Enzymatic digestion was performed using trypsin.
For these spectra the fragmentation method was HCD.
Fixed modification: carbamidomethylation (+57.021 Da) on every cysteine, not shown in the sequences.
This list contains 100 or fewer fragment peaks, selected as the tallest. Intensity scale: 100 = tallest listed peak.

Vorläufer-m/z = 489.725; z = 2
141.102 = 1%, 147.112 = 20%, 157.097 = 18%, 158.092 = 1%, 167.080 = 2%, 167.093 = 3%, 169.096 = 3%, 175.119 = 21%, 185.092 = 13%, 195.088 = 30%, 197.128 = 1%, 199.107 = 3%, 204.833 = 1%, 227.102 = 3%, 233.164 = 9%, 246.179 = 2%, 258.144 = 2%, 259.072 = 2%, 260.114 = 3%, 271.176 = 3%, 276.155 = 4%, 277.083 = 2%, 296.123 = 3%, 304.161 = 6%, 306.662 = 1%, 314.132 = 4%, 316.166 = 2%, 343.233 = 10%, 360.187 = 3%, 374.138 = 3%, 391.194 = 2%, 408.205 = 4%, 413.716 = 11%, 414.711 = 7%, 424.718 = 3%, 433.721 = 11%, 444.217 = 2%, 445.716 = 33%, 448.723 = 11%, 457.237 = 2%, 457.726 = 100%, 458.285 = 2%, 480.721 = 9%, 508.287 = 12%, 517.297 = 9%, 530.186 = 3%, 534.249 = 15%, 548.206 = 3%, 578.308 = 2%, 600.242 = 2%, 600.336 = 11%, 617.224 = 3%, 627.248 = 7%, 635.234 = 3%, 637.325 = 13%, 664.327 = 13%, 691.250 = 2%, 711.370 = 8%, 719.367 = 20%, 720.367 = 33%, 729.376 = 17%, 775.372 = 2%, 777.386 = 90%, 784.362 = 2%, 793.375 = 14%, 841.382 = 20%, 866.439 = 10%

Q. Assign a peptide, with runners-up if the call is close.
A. HGM[+15.9949]EGYIR - near certain

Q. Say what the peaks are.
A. 457.726 = parent-CH4SO 2+, 777.386 = y7-CH4SO, 720.367 = y6-CH4SO, 195.088 = b2, 175.119 = y1, 841.382 = y7, 637.325 = y5, 508.287 = y4, 480.721 = parent-H2O 2+, 627.248 = b6-CH4SO, 271.176 = y2-NH3, 167.093 = a2, 784.362 = y6, 691.250 = b6, 158.092 = y1-NH3

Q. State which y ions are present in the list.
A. y1, y4, y5, y6 and y7.

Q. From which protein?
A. Peptidase M48 domain-containing protein (B9G79_08795, A0A1Z3N889, Bdellovibrio bacteriovorus), residues 137 to 144.